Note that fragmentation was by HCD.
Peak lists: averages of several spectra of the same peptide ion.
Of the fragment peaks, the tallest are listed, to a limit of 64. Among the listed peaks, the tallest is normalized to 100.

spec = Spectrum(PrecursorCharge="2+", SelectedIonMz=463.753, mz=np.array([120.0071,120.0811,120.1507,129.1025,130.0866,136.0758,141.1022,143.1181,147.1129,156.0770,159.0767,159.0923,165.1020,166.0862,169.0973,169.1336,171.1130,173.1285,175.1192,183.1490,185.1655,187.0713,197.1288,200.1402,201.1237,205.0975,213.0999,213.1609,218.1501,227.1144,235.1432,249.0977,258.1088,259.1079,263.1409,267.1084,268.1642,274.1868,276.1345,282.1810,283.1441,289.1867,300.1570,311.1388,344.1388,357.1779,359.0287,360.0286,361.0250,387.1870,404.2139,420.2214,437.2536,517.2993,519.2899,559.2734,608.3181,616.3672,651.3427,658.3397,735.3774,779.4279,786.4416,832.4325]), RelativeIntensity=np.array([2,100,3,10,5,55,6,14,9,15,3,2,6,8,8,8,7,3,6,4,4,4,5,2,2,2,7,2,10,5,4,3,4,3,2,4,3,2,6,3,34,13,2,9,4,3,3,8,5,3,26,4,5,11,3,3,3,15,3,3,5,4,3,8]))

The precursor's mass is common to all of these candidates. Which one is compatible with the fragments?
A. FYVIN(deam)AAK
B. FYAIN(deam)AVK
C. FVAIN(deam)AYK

Answer: A
How many b and y ions does each candidate match? 8 for A, 4 for B and 2 for C.

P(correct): 99%
Identified fragments: 120.0811 F immonium | 129.1025 y1-18 | 130.0866 y1-17 | 136.0758 Y immonium | 147.1129 y1 | 159.0767 internal-N(deam)A-28 | 185.1655 internal-VI-28 | 187.0713 internal-N(deam)A | 200.1402 y2-18 | 201.1237 y2-17 | 213.1609 internal-VI | 218.1501 y2 | 235.1432 internal-YV-28 | 258.1088 internal-N(deam)AA | 263.1409 internal-YV | 283.1441 a2 | 289.1867 y3 | 300.1570 internal-IN(deam)A | 311.1388 b2 | 387.1870 y4-17 | 404.2139 y4 | 517.2993 y5 | 616.3672 y6 | 779.4279 y7